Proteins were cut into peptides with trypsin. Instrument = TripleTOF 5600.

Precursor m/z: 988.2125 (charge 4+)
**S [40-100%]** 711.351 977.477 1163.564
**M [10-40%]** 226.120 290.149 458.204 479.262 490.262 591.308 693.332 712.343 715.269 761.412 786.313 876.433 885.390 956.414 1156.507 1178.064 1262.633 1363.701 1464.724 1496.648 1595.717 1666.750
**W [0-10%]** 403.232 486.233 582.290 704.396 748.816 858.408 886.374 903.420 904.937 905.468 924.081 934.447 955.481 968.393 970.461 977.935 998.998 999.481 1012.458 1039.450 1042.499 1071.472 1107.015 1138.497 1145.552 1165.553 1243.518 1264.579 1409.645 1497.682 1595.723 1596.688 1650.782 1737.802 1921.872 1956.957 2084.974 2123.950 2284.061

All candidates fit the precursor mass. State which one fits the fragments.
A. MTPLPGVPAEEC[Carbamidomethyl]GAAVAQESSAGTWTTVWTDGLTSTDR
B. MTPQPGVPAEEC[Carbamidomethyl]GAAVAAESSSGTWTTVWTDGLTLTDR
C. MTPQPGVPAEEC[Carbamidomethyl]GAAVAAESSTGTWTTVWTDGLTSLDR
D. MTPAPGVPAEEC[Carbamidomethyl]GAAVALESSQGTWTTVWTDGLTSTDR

MTPQPGVPAEEC[Carbamidomethyl]GAAVAAESSTGTWTTVWTDGLTSLDR, labeled C. b and y ions matched in the spectrum: 2 for A, 13 for B, 27 for C and 1 for D.

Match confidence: 0.99
Identified fragments:
m/z 226.120: internal PQ
m/z 290.149: y2
m/z 403.232: y3
m/z 458.204: b4
m/z 479.262: internal PQPGV
m/z 490.262: y4
m/z 582.290: y10++
m/z 591.308: y5
m/z 693.332: b7-H2O
m/z 704.396: y6
m/z 711.351: b7
m/z 761.412: y7
m/z 876.433: y8
m/z 904.937: y16++
m/z 955.481: y17++
m/z 977.477: y9
m/z 998.998: y18++
m/z 1042.499: y19++
m/z 1107.015: y20++
m/z 1145.552: y10-H2O
m/z 1163.564: y10
m/z 1178.064: y22++
m/z 1262.633: y11
m/z 1363.701: y12
m/z 1464.724: y13
m/z 1496.648: b15
m/z 1595.717: b16
m/z 1650.782: y14
m/z 1666.750: b17
m/z 1737.802: b18
m/z 2123.950: b22-H2O
m/z 2284.061: y21